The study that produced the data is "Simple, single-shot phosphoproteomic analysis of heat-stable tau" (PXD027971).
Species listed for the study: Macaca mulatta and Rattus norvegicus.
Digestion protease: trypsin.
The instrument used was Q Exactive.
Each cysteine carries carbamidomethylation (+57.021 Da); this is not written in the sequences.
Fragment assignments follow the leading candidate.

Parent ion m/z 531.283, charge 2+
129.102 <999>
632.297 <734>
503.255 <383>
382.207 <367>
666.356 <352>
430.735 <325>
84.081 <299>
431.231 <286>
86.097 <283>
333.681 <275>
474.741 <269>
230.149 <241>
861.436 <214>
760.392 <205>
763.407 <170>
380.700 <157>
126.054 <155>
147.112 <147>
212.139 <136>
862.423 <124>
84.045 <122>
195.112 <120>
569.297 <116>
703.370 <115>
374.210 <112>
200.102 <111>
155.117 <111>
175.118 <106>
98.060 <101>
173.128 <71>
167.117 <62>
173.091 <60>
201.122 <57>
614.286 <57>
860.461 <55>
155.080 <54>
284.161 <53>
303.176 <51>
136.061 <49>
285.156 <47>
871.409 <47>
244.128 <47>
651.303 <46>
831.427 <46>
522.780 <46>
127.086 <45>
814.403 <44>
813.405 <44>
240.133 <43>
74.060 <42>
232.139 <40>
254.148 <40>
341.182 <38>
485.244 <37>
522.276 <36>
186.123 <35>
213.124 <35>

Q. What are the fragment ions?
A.
74.060  imm(T)
84.045  imm(E-H2O)
84.081  imm(K-NH3)
86.097  imm(L/I)
173.128  a2
175.118  y1
200.102  internal-AAG
201.122  b2
232.139  y2
284.161  b3-H2O
303.176  y3
374.210  y4
380.700  y7 2+
474.741  y9 2+
485.244  y5-H2O
503.255  y5
522.276  p-H2O 2+
522.780  p-H2O 2+ iso1
614.286  y6-H2O
632.297  y6
760.392  y7
813.405  b8-NH3
814.403  b8-NH3 iso1
861.436  y8

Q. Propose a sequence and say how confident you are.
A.
* LSTKEEAAGR, 99%

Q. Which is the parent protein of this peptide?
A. Microtubule associated protein 1A (MAP1A, F6VXP6, Macaca mulatta), residues 2187 to 2196 (shared; other genes: 1).

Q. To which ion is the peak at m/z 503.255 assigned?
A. Assignment for m/z 503.255: y5, i.e. the last 5 residues (EAAGR), charge 1+.

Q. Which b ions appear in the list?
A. b2.

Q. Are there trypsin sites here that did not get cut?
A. The chain stayed uncut after K4, which makes 1.